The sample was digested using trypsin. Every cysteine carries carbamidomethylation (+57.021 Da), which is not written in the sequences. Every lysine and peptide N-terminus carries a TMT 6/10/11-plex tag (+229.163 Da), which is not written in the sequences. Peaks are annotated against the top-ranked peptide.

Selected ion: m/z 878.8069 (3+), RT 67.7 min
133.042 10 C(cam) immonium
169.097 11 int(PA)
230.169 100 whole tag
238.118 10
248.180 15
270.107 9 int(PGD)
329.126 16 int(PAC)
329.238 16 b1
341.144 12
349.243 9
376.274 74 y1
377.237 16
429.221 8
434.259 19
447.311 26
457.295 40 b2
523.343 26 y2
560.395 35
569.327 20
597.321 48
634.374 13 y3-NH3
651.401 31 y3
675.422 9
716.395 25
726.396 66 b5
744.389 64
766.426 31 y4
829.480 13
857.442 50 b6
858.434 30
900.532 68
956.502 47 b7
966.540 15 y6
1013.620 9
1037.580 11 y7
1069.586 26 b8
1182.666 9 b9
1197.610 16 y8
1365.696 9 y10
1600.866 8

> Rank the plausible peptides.
VQPGDMVLLSPACASLDQFK (99%)

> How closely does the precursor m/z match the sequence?
Theoretical m/z = 878.8060, thus error = +1.0 ppm.

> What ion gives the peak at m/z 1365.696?
The ion y10 accounts for m/z 1365.696: the last 10 residues (PACASLDQFK), charge 1+.